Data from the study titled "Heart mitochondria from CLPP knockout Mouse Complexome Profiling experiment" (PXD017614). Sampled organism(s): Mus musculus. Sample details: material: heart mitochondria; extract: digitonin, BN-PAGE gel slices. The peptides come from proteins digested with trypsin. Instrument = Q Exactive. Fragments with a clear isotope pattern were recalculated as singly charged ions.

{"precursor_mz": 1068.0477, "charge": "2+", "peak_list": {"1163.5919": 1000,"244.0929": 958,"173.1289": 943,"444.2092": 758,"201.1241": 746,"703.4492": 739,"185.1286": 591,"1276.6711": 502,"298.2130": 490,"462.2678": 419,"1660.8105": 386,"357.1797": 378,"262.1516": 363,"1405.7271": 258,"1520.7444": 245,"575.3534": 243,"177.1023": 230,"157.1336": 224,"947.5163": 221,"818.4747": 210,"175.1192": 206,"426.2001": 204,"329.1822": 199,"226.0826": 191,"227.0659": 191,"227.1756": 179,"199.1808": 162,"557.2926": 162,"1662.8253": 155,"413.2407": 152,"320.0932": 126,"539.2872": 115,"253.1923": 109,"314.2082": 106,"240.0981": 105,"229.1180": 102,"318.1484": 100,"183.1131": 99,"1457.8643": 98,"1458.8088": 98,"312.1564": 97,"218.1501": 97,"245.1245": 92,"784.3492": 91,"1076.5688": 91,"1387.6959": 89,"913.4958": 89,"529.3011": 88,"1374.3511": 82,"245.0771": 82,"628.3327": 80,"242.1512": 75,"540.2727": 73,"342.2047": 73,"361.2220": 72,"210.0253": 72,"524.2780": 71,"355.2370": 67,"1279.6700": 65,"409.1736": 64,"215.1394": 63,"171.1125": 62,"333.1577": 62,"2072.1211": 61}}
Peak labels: 175.1192 y1, 262.1516 y2, 361.2220 y3, 462.2678 y4, 575.3534 y5, 703.4492 y6, 818.4747 y7, 947.5163 y8, 1076.5688 y9, 1163.5919 y10, 1276.6711 y11, 1405.7271 y12, 1520.7444 y13, 185.1286 b2, 298.2130 b3, 245.1245 y2-NH3, 1660.8105 y15-CH4SO, 157.1336 a2, 171.1125 internal LG, 173.1289 internal LS-CO, 183.1131 internal LS-H2O, 199.1808 internal IL-CO, 201.1241 internal LS, 215.1394 internal LT, 227.0659 internal DE-H2O, 227.1756 internal IL, 245.0771 internal DE, 314.2082 internal LTV, 318.1484 internal LGM[Oxidation], 320.0932 internal GM[Oxidation]D, 355.2370 internal AILG
Rank 1: IAILGM[Oxidation]DELSEEDKLTVSR 0.99
Elemental formula: C90H155N23O34S; Mass error: -0.9 ppm; Bond coverage: 15 of 18; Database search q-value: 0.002; Source protein: ATP synthase F(1) complex catalytic subunit beta, mitochondrial (Atp5f1b, P56480); Organism: Mus musculus; Observed mass: 2134.081 Da; Specificity: one end was not made by the enzyme